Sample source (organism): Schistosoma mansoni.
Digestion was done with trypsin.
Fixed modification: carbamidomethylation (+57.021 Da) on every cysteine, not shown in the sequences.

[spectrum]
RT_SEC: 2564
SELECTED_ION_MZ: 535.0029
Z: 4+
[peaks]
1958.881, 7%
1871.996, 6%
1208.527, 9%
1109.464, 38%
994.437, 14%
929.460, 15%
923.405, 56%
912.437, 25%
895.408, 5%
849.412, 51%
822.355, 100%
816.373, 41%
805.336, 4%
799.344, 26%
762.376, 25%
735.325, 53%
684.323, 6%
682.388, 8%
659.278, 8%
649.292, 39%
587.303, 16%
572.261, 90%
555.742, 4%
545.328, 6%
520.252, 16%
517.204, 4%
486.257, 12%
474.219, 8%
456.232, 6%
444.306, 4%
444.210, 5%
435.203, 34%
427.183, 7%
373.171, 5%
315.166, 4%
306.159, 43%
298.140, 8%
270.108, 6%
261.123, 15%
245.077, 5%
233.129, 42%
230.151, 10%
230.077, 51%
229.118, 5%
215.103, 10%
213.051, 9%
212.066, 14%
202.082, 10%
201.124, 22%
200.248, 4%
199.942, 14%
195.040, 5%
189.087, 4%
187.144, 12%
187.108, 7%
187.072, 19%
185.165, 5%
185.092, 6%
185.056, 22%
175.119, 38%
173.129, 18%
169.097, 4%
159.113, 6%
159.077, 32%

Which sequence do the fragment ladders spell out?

From precursor m/z 535.0029 and charge 4+, the neutral mass comes to 2135.982 Da.

y ladder (C-terminus first), start = water + proton (19.018):
y1 175.119: +156.101 = R
y2 306.159: +131.040 = M
y3 435.203: +129.044 = E
y4 572.261: +137.058 = H
y5 735.325: +163.064 = Y
y6 822.355: +87.030 = S
y7 923.405: +101.050 = T
y8 994.437: +71.032 = A
y9 1109.464: +115.027 = D
y10 1208.527: +99.063 = V
Taking the last y ion from MH+ leaves 928.46 = an unassigned stretch

Series: b; read from: N-terminus; start: a proton (1.007):
b2 230.077: +229.070 = possibly D + N
b4 444.210: +214.133 = possibly L/I + T
b 816.373: +372.163 = maybe W + W
b 929.460: +113.087 = L/I

Combined: [229.070][214.133][372.163]LVDATSYHEMR. These steps give only the mass of each gap. I and L are not distinguished.

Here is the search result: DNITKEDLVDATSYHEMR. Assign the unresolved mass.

229.070: DN, 229.070 by calculation
214.133: IT, 214.132 by calculation
372.163: KED, 372.164 by calculation
Its calculated mass is 2135.979 Da, and the precursor gives 2135.982.

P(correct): 0.99
Fragment ions:
- 822.355: y6
- 572.261: y4
- 923.405: y7
- 735.325: y5
- 230.077: b2
- 306.159: y2
- 816.373: b7
- 175.119: y1
- 1109.464: y9
- 435.203: y3
- 159.077: internal DA-CO
- 799.344: b7-NH3
- 912.437: b8-NH3
- 201.124: internal DL-CO
- 187.072: internal DA
- 929.460: b8
- 212.066: b2-H2O
- 994.437: y8
- 486.257: internal KEDL
- 215.103: internal VD
- 230.151: internal TK
- 202.082: a2
- 1208.527: y10
- 213.051: b2-NH3
- 474.219: internal TKED
- 427.183: b4-NH3
- 187.108: internal VD-CO
- 456.232: b8-H2O²⁺
- 684.323: b6-NH3
- 245.077: internal ED
- 444.210: b4
- 373.171: internal KED
- 229.118: internal DL
- 315.166: a3
- 805.336: y6-NH3
- 189.087: internal TS
- 517.204: internal SYHE